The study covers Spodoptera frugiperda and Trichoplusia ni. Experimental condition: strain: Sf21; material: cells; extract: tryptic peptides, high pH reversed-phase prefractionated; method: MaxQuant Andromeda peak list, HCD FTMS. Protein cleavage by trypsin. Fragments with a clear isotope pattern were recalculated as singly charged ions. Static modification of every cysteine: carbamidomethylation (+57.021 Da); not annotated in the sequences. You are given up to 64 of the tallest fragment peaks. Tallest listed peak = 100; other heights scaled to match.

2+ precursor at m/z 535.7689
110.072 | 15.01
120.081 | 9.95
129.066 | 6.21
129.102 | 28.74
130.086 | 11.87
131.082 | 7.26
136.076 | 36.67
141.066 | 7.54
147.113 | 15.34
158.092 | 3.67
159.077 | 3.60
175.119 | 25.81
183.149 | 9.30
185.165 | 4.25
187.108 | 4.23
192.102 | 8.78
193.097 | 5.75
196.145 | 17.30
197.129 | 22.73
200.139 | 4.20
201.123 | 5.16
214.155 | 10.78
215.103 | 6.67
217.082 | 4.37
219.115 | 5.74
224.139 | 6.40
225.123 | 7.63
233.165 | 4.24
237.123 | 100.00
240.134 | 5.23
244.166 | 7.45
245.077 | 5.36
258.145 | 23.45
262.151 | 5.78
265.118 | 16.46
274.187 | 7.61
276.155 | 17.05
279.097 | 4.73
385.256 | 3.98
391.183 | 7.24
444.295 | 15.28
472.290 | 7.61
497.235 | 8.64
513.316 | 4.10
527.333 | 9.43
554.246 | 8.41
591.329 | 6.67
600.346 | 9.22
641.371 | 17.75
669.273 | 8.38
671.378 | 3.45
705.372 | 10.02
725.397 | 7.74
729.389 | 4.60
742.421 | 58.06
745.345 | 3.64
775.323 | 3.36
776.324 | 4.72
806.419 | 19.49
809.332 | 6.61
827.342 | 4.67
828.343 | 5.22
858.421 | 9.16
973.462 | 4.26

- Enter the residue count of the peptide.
  9 residues long.

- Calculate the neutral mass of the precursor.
  1069.523 Da, i.e. (m/z − 1.00728) × 2.

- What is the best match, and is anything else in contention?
  * TYTNM[+15.9949]GIVR	99%

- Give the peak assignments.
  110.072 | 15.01 ?
120.081 | 9.95 ?
129.066 | 6.21 ?
129.102 | 28.74 ?
130.086 | 11.87 ?
131.082 | 7.26 ?
136.076 | 36.67 immonium Y
141.066 | 7.54 ?
147.113 | 15.34 ?
158.092 | 3.67 y1-17
159.077 | 3.60 ?
175.119 | 25.81 y1
183.149 | 9.30 ?
185.165 | 4.25 ?
187.108 | 4.23 ?
192.102 | 8.78 ?
193.097 | 5.75 ?
196.145 | 17.30 ?
197.129 | 22.73 ?
200.139 | 4.20 ?
201.123 | 5.16 ?
214.155 | 10.78 ?
215.103 | 6.67 ?
217.082 | 4.37 ?
219.115 | 5.74 ?
224.139 | 6.40 ?
225.123 | 7.63 ?
233.165 | 4.24 ?
237.123 | 100.00 a2
240.134 | 5.23 ?
244.166 | 7.45 ?
245.077 | 5.36 ?
258.145 | 23.45 ?
262.151 | 5.78 ?
265.118 | 16.46 b2
274.187 | 7.61 y2
276.155 | 17.05 ?
279.097 | 4.73 ?
385.256 | 3.98 ?
391.183 | 7.24 ?
444.295 | 15.28 y4
472.290 | 7.61 ?
497.235 | 8.64 ?
513.316 | 4.10 ?
527.333 | 9.43 y5-64
554.246 | 8.41 ?
591.329 | 6.67 y5
600.346 | 9.22 ?
641.371 | 17.75 y6-64
669.273 | 8.38 ?
671.378 | 3.45 ?
705.372 | 10.02 y6
725.397 | 7.74 ?
729.389 | 4.60 ?
742.421 | 58.06 y7-64
745.345 | 3.64 ?
775.323 | 3.36 ?
776.324 | 4.72 ?
806.419 | 19.49 y7
809.332 | 6.61 ?
827.342 | 4.67 ?
828.343 | 5.22 ?
858.421 | 9.16 ?
973.462 | 4.26 ?

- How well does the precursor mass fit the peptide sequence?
  The expected m/z is 535.7686, making the error +0.6 ppm.

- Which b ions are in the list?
  b2.

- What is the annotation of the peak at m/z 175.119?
  At m/z 175.119 the ion is y1, which denotes the last residue (R), charge 1+.

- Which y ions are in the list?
  y1, y2, y4, y5, y6 and y7.